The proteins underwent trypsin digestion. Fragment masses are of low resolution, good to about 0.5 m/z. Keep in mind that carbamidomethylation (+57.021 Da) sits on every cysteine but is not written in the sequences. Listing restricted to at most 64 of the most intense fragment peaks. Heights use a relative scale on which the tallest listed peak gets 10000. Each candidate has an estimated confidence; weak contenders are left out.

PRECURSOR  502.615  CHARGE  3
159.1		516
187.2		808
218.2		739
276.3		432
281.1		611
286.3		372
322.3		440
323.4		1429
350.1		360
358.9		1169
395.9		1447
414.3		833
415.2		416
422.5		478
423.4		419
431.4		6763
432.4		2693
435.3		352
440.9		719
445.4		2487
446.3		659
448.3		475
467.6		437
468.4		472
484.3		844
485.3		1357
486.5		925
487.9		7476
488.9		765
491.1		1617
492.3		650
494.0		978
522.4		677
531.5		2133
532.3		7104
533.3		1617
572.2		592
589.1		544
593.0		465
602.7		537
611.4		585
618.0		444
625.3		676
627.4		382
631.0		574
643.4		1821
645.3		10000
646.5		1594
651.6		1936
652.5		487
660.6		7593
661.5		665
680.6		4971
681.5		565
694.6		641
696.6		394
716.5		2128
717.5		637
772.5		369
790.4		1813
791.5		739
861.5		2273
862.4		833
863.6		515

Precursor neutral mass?
Taking the proton mass 1.00728 off the m/z and then multiplying by 3 gives 1504.823 Da.

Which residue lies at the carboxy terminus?
It is lysine (K).

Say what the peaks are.
y2 218.2, y4 445.4, y5 532.3, y6++ 323.4, y7 716.5, y7++ 358.9, y13++ 660.6, b2 187.2, b3 286.3, b4 414.3, b7 643.4, b7++ 322.3, b8 790.4, b8++ 395.9, b9 861.5, b9++ 431.4, b10++ 487.9, b11++ 531.5, b14++ 680.6, y6-H2O 627.4, y13-H2O++ 651.6, b5-NH3 484.3, a2 159.1, b13++ or y6 645.3, y4 isotope 446.3, y5 isotope 533.3, y7 isotope 717.5, b8 isotope 791.5, b9 isotope 862.4

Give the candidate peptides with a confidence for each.
SVVQSAAFALSNLAK (almost certain, 99%)

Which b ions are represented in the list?
b2, b3, b4, b7, b8, b9, b10, b11 and b14.

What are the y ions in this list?
y2, y4, y5, y6, y7 and y13.

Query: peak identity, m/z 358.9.
The peak at m/z 358.9 is assigned to y7++, which represents the last 7 residues (ALSNLAK), charge 2+.

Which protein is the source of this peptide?
Importin subunit alpha (CGI_10013833, K1Q8K2), residues 218 to 232 (other genes whose proteins hold it: 6).